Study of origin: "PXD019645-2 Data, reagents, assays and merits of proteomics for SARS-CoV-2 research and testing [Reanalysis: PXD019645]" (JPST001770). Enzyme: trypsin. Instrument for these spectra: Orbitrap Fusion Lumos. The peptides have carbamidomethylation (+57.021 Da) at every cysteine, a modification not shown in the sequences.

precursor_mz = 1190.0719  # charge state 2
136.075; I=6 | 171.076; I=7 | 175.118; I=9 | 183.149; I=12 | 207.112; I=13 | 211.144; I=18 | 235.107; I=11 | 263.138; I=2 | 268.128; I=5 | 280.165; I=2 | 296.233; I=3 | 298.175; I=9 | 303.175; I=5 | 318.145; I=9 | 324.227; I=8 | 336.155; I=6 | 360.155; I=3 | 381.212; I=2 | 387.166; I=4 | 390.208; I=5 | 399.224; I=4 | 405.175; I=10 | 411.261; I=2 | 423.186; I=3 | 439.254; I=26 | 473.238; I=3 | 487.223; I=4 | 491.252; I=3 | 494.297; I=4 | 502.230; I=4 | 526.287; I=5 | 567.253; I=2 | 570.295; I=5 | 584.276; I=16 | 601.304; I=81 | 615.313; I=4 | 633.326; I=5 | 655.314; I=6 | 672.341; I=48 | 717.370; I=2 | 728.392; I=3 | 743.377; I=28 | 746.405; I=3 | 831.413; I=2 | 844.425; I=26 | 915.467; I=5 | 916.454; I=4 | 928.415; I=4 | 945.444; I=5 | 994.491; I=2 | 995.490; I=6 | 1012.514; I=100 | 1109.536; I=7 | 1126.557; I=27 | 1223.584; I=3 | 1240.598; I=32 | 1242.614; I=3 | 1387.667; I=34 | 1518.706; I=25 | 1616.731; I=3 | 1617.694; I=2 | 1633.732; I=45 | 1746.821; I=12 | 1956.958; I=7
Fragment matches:
- 136.075: Imm-Y
- 175.118: y1
- 183.149: internal PL-28
- 207.112: a2
- 211.144: internal PL
- 235.107: b2
- 280.165: internal SPL-18
- 298.175: internal SPL
- 303.175: y2
- 318.145: b3-18
- 324.227: internal PLI
- 336.155: b3
- 360.155: internal IDM
- 390.208: y3
- 399.224: internal TSPL
- 405.175: b4-18
- 411.261: internal SPLI
- 423.186: b4
- 439.254: internal PLID
- 473.238: internal LIDM
- 487.223: y4-17
- 502.230: b5-18
- 570.295: internal PLIDM
- 584.276: y5-17
- 601.304: y5
- 615.313: b6-18
- 633.326: b6
- 655.314: y6-17
- 672.341: y6
- 728.392: b7-18
- 743.377: y7
- 746.405: b7
- 844.425: y8
- 915.467: y9
- 995.490: y10-17
- 1012.514: y10
- 1109.536: y11-17
- 1126.557: y11
- 1223.584: y12-17
- 1240.598: y12
- 1387.667: y13
- 1518.706: y14
- 1633.732: y15
- 1746.821: y16
- 1956.958: y18
Best candidate: AYTSPLIDMFNNPATAAPNSQR
How sure: 0.99
Modifications: none
Elemental formula: C103H159N29O34S
Precursor error: -1.4 ppm
Share of listed intensity explained: 92%
Observed mass: 2378.129 Da